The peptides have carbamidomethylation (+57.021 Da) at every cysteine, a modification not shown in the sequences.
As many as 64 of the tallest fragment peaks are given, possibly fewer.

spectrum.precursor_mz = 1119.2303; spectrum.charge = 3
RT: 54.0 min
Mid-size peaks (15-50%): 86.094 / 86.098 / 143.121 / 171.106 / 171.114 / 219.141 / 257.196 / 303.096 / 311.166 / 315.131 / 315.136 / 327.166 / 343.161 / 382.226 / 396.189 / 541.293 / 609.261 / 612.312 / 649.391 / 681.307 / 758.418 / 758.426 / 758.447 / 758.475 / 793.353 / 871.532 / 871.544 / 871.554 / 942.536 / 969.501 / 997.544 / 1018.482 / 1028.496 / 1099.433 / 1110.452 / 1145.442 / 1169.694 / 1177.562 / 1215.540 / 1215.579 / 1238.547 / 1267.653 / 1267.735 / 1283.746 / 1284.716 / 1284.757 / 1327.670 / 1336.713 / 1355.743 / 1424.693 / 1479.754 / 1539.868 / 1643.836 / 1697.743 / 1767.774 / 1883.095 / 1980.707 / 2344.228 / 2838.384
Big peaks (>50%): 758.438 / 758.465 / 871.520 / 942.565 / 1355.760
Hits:
  GLNPLFQSHM(+15.99)WDGSAETLADNLAIGQELLAK, 50%
Precursor neutral mass: 3354.669 Da
What each peak is:
y7 758.438
y8 871.520
y13 1355.760
y9 942.565
b2 171.114
internal GQE 315.131
L/I immonium 86.098
y12 1284.716
y11 1169.694
internal DNL 343.161

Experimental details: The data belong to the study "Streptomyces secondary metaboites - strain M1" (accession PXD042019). Species sampled: Streptomyces globisporus. Mycelium sonicated in ammonium bicarbonate, TCA/acetone precipitation, reduction, alkylation, trypsin/Lys-C digestion; microflow C18 LC (90 min gradient) on TripleTOF 5600, positive ESI, data-dependent acquisition. Recorded for this sample: strain: M1 (rhizosphere isolate); material: mycelium (intracellular proteins); time: 3 days; extract: tryptic/Lys-C peptides of TCA-precipitated protein. The digest was prepared with trypsin. Instrument for these spectra: TripleTOF 5600.